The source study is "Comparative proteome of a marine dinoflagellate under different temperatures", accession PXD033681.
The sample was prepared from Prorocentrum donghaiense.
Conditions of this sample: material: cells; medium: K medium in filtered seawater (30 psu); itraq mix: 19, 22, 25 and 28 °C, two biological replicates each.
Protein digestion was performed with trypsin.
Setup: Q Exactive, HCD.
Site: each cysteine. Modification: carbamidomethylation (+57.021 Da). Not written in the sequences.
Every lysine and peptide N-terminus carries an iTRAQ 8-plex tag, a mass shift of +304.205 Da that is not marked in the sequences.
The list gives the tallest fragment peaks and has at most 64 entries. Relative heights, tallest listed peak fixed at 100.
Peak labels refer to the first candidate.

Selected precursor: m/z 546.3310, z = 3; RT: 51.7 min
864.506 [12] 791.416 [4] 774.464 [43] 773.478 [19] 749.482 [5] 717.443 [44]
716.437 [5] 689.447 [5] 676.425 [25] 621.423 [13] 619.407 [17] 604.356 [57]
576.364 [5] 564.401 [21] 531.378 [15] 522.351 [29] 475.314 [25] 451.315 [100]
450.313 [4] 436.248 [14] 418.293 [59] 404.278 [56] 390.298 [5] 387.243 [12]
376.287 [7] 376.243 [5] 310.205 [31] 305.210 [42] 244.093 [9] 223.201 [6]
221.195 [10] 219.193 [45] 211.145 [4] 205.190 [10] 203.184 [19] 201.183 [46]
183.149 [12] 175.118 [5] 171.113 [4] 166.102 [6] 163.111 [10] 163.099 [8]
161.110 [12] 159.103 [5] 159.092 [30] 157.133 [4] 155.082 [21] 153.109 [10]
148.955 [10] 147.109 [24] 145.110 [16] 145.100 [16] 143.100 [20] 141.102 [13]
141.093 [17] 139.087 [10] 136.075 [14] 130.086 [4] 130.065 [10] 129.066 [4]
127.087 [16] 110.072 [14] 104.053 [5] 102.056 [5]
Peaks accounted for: 102.06 imm E; 305.21 whole tag; 310.21 y3(2+); 387.24 y5(2+); 390.30 a1; 418.29 b1; 451.32 y1; 475.31 b2; 522.35 y2; 576.36 a3; 604.36 b3; 619.41 y3; 676.43 y4; 689.45 a4; 717.44 b4; 773.48 y5; 864.51 b5
Best hit: IGELFPGPAK (near certain)
Elemental formula: C63[13C]14H125N17[15N]2O19; Precursor mass error: -6.0 ppm; From protein: Magnesium-protoporphyrin IX methyltransferase C-terminal domain-containing protein (PCOR1329_LOCUS77343, A0ABN9XNG1); Residues: 95-104; Order not fixed by the main ion series: none